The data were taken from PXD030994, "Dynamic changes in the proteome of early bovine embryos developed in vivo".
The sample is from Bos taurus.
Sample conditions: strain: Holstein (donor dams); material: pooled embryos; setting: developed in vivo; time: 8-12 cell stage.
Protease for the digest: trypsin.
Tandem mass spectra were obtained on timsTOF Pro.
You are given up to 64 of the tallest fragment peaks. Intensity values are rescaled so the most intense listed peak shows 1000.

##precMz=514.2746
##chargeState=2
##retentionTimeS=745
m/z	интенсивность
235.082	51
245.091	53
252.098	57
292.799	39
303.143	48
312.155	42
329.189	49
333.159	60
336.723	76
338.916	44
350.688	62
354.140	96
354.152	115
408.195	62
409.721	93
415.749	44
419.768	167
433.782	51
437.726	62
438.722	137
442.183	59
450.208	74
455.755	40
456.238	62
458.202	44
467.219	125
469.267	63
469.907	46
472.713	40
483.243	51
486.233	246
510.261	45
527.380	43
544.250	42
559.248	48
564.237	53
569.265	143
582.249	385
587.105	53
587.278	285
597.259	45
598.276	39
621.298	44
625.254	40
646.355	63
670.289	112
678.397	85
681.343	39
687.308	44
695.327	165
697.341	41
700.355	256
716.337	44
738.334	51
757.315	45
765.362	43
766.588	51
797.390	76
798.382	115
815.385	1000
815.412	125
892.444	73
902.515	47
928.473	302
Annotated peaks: y4 486.233, y5 +T 587.278, y6 +L 700.355, y6++ 350.688, y7 +D 815.385, y7++ 408.195, y8 +I 928.473, y5-H2O 569.265, y7-H2O 797.390, internal THD 354.140
Call: VIDLTHDSK
Assignment confidence: 99%
Modifications: none
Calculated mass: 1026.5346 Da
Mass error: +0.1 ppm
Protein: Ubiquitin carboxyl-terminal hydrolase 28 (USP28, A0A3Q1MAA7)
Neutral mass: 1026.535 Da
Order not shown by the fragments: H6-K9